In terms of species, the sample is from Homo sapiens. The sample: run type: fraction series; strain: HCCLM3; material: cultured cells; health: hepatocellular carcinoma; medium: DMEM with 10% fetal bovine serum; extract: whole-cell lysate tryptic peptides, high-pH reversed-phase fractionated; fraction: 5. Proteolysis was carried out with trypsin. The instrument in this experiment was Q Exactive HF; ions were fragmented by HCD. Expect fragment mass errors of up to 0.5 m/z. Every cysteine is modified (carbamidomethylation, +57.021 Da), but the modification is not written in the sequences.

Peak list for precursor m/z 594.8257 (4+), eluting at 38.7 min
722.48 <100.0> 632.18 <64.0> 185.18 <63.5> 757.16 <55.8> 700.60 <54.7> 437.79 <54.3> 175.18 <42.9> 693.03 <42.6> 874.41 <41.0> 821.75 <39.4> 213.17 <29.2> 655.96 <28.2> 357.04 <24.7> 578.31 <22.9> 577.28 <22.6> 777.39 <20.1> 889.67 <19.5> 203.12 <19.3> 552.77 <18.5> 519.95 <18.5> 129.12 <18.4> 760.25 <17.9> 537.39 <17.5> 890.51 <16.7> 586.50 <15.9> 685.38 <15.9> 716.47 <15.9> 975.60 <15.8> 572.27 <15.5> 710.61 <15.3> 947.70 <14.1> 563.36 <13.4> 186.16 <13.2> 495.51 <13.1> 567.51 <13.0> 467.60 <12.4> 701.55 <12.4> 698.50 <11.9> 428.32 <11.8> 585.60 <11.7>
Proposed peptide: VLAQADHELHGAQLSLRPAPPR
P(correct): 99%
Calculated mass: 2375.2822 Da
Precursor mass error: -3.6 ppm
Share of listed intensity explained: 54%
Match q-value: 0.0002
Protein: Protein mono-ADP-ribosyltransferase PARP10 (PARP10, Q53GL7)
Location: 65-86
Interpreted peaks:
m/z 175.18: y1
m/z 185.18: a2
m/z 213.17: b2
m/z 467.60: y13³⁺
m/z 495.51: b14³⁺
m/z 537.39: y5
m/z 577.28: b11-H2O²⁺
m/z 586.50: b11²⁺
m/z 632.18: y12²⁺ or y17³⁺
m/z 655.96: y18³⁺
m/z 698.50: y19³⁺
m/z 700.60: y13²⁺
m/z 722.48: y20³⁺
m/z 757.16: y14²⁺
m/z 821.75: y15²⁺
m/z 947.70: y17²⁺